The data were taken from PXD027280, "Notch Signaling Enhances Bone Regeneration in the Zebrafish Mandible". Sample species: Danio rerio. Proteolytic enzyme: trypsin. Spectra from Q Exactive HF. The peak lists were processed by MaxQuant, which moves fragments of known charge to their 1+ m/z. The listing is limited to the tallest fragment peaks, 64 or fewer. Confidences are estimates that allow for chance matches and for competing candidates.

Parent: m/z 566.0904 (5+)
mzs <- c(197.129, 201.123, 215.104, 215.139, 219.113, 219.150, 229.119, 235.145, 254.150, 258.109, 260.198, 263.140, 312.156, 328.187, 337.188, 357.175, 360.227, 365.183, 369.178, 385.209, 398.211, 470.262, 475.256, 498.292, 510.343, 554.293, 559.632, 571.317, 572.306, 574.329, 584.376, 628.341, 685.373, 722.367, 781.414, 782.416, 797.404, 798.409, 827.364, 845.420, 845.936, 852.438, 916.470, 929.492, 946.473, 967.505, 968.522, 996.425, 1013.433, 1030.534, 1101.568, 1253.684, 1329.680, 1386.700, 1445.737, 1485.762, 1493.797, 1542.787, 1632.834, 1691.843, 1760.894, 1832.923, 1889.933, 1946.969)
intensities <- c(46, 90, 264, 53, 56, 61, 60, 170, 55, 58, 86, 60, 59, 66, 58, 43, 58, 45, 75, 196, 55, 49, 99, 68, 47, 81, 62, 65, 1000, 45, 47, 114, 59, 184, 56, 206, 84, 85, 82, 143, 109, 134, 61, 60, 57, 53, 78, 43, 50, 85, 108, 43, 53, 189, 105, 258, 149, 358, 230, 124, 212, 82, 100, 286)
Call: DVLGIEGPVDAAFVC[+57.0215]EDH[+57.0215]HVVHIIK
Match probability: 0.15
Alternatives: DVLGIEGPVDAAFVC[+57.0215]EDHH[+57.0215]VVHIIK (0.15); DVLGIEGPVD[+57.0215]AAFVC[+57.0215]EDHHVVHIIK (0.10); DVLGIE[+57.0215]GPVDAAFVC[+57.0215]EDHHVVHIIK (0.05)
Peak annotations for the first candidate:
ion	m/z
y2	260.198
y4	510.343
y11++	722.367
y12	1542.787
y14	1760.894
y15++	916.470
y16	1946.969
b2	215.104
b3	328.187
b4	385.209
b5	498.292
b8	781.414
int(GPV)	254.150
int(DAA)	258.109
int(PVD)	312.156
int(GPVD)	369.178